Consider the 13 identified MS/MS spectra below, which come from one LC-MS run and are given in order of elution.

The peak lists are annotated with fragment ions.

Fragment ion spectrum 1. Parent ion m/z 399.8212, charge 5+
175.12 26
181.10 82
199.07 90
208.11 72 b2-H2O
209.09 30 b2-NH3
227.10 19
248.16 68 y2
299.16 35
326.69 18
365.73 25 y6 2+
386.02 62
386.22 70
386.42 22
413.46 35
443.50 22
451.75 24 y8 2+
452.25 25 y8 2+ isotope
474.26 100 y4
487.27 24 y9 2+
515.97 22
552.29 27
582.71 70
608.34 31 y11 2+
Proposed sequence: QPPESLKLEAGDKKPETK
Match confidence: 90%
Modified residues: none

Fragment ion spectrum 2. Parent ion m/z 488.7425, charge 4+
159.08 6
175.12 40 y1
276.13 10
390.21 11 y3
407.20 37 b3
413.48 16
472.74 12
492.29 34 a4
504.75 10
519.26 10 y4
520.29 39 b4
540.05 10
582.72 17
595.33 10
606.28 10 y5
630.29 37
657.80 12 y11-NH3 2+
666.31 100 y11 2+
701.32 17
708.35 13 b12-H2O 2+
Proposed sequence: RSYLTPVRDEESESQR
Match confidence: 90%
Modified residues: none

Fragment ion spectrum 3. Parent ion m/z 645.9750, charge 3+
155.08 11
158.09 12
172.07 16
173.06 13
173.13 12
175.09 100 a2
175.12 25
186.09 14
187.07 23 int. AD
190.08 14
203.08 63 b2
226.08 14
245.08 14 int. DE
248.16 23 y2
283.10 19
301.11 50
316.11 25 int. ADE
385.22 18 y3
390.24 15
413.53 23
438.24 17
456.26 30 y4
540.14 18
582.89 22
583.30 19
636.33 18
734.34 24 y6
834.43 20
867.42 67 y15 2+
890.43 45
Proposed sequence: AMADEVTEKQVYDAHTK
Match confidence: 90%
Modified residues: none

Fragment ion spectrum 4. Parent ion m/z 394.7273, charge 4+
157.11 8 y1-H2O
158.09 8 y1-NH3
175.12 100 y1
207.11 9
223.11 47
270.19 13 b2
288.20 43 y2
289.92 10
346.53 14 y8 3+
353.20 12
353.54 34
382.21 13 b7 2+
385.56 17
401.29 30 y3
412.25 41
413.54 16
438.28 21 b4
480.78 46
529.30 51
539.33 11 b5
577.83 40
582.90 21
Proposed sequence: RLPATHSFQHLLR
Match confidence: 99%
Modified residues: none

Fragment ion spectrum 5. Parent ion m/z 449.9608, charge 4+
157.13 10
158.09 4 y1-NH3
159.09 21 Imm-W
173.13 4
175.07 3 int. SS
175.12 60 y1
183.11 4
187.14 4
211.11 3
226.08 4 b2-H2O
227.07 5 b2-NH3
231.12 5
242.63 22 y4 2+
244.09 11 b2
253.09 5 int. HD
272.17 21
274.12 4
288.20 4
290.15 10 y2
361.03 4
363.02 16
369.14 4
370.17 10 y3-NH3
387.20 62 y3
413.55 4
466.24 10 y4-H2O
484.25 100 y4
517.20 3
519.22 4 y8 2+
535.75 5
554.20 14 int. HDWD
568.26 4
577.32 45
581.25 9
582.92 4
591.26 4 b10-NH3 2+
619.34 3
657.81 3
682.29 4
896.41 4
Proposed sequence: DQSSTLKHDWDPPDR
Match confidence: 90%
Modified residues: none

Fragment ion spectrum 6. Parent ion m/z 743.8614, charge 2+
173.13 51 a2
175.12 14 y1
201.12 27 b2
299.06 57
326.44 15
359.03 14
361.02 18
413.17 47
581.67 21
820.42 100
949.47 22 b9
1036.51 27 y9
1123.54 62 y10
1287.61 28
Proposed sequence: SLYSTSPRGTMMR
Match confidence: 90%
Modified residues: none

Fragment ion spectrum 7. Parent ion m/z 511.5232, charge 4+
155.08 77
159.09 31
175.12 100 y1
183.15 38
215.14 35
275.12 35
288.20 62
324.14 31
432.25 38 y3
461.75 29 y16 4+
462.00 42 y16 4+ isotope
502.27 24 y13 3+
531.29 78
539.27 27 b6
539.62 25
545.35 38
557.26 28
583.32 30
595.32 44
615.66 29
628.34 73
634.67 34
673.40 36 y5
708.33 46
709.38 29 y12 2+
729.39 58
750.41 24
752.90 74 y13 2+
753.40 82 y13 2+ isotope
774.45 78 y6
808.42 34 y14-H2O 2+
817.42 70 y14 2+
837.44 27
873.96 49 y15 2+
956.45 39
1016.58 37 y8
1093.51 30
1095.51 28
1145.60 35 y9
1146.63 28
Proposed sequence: AAGPLESSGKEEITQLKER
Match confidence: 99%
Modified residues: none

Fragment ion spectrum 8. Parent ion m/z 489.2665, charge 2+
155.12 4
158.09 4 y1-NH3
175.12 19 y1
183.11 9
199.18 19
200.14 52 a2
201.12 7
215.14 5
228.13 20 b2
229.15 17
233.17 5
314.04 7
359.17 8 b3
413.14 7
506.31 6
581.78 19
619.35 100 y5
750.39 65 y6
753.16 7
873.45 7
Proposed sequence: NLMPSFIR
Match confidence: 90%
Modified residues: none

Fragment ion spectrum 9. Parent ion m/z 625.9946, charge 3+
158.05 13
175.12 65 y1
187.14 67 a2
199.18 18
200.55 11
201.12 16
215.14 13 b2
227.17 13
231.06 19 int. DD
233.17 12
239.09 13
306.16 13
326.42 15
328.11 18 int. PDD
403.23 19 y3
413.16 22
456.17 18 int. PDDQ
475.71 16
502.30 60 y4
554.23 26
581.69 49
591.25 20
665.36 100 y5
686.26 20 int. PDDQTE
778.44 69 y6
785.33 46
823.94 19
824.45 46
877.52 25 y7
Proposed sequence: TLPDDQTEVVIYVVER
Match confidence: 90%
Modified residues: none

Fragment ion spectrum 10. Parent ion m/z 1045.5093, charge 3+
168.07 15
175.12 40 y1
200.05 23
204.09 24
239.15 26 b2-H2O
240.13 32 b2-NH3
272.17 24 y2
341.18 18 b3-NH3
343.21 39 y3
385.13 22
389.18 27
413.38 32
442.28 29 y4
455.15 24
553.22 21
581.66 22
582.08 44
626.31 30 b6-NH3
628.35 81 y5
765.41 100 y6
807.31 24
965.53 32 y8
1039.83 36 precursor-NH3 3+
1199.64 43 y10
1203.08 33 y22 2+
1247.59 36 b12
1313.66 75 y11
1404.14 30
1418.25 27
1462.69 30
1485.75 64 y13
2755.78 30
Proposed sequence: QKTGLDSPTGFDSSDITANSFTVHWVAPR
Match confidence: 90%
Modified residues: none

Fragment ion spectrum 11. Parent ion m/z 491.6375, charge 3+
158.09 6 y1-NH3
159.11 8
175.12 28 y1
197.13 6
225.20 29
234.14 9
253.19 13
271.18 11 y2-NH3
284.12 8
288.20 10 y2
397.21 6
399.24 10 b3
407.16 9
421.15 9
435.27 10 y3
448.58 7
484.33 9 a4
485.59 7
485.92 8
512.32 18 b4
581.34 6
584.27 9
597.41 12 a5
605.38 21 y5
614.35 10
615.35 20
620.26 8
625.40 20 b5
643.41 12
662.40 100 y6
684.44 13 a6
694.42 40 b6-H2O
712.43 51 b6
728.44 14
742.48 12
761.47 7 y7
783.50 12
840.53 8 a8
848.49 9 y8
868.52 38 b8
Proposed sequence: LRELLSVGLGFLR
Match confidence: 99%
Modified residues: none

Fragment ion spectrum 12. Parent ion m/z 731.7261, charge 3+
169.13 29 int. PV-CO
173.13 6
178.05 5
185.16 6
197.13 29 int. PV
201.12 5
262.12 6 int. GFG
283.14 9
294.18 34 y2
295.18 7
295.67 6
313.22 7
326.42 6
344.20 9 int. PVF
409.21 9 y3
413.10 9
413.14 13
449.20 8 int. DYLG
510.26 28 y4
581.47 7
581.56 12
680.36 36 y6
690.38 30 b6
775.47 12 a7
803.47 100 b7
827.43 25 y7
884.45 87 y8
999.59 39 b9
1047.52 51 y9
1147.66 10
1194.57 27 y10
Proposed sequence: KLDYLGIPVFYGFGLTDFK
Match confidence: 99%
Modified residues: none

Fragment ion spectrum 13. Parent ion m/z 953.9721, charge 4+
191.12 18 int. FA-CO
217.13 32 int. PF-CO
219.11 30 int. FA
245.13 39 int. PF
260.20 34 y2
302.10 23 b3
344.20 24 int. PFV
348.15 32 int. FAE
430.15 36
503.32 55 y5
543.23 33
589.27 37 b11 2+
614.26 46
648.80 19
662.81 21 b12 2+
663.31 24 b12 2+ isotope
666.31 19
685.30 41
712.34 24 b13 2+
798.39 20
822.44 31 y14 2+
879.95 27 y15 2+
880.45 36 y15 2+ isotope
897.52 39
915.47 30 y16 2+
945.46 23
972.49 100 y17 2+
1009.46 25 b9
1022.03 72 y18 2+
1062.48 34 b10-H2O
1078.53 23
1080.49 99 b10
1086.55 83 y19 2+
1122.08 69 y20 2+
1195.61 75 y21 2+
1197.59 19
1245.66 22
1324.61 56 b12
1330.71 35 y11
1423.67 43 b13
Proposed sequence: EGDLSTKYDAPFVFAEVNADVVDWIRQEDGSVLK
Match confidence: 90%
Modified residues: none

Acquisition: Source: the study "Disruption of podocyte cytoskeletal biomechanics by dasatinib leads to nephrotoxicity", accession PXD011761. Taxonomy: Mus musculus. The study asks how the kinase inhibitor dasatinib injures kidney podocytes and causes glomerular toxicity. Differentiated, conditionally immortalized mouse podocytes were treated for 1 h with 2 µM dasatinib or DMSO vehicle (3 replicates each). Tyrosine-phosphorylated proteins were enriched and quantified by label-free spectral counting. Proteolysis: trypsin. The peptides were measured on Q Exactive.